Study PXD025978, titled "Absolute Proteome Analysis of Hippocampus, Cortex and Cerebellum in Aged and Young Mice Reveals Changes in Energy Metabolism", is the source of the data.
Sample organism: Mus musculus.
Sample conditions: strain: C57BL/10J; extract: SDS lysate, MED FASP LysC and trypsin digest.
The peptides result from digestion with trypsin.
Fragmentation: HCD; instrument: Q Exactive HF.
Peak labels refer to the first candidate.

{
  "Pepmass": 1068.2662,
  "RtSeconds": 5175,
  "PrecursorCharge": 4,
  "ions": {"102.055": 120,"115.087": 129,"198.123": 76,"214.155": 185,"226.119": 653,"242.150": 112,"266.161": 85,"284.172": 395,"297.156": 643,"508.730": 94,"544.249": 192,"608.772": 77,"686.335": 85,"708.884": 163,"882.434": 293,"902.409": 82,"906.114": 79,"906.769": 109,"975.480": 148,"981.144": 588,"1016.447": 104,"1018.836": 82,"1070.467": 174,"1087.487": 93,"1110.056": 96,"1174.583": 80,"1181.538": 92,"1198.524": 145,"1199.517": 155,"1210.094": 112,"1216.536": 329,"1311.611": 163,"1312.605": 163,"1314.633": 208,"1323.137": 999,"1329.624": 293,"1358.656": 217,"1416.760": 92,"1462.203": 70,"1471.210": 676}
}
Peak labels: 1323.137 [y23++], 1471.210 [y26++], 226.119 [int PQ], 297.156 [int PQA], 981.144 [y26+++], 284.172 [y2], 1216.536 [b11], 882.434 [y23+++], 1329.624 [b12], 1358.656 [y24++], 1314.633 [y35+++], 214.155 [a2], 1070.467 [b10-NH3], 1312.605 [b12-NH3], 708.884 [y12++], 1311.611 [b12-H2O], 1199.517 [b11-NH3], 1198.524 [b11-H2O], 102.055 [imm E], 242.150 [b2], 1210.094 [y21++], 1016.447 [b9], 1110.056 [y19++], 1087.487 [b10], 1416.760 [y12], 266.161 [y2-H2O], 686.335 [b6], 902.409 [b8], 1018.836 [y27+++], 1174.583 [y20++], 906.114 [y24+++], 198.123 [int PQ-CO], 1462.203 [y26-H2O++]
Rank 1: QISIDESENAELPQAPEAENSTEELEPSPPLRQLEDHK [0.90]
PTMs: none
Molecular formula: C180H285N49O71
Precursor mass error: +3.7 ppm
Share of listed intensity explained: 90%
Backbone bonds with an ion: 15 of 37
From protein: Isoform 3 of Inositol 1,4,5-trisphosphate-gated calcium channel ITPR1 (Itpr1, P11881-3)
Location: 1692-1729
Precursor neutral mass: 4269.036 Da